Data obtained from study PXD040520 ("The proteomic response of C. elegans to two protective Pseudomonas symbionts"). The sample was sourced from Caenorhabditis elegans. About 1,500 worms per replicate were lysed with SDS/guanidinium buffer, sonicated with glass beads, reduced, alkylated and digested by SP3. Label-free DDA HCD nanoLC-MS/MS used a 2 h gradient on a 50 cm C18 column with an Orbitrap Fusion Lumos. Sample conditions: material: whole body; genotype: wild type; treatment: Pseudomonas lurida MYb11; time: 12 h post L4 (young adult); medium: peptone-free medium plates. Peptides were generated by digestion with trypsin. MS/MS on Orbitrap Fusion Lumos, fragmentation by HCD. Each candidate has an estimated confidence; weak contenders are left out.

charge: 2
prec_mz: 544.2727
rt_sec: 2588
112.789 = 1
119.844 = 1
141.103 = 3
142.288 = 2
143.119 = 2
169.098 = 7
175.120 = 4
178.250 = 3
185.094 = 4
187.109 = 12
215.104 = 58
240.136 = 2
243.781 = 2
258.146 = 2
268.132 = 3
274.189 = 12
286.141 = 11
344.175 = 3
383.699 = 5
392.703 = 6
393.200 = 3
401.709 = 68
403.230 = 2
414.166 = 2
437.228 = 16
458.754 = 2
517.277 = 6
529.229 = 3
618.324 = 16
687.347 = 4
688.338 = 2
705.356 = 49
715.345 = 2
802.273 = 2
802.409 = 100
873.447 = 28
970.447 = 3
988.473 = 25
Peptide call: VDAPSTNEVR
Conf.: confident
Mods: none
Calculated mass: 1086.5306 Da
Precursor error: +0.3 ppm
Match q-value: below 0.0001
From protein: Fibronectin type-III domain-containing protein (let-805, Q9UB28)
Location: 1822-1831
Precursor neutral mass: 1086.531 Da
Order not shown by the fragments: none
Peak assignments: 175.120 = y1, 274.189 = y2, 403.230 = y3, 517.277 = y4, 618.324 = y5, 705.356 = y6, 802.409 = y7, 401.709 = y7^2, 873.447 = y8, 437.228 = y8^2, 988.473 = y9, 215.104 = b2, 286.141 = b3, 687.347 = y6-H2O, 344.175 = y6-H2O^2, 392.703 = y7-H2O^2, 393.200 = y7-NH3^2, 268.132 = b3-H2O, 187.109 = a2, 258.146 = a3, 141.103 = internal-AP-CO, 169.098 = internal-AP, 185.094 = internal-PS, 529.229 = internal-PSTNE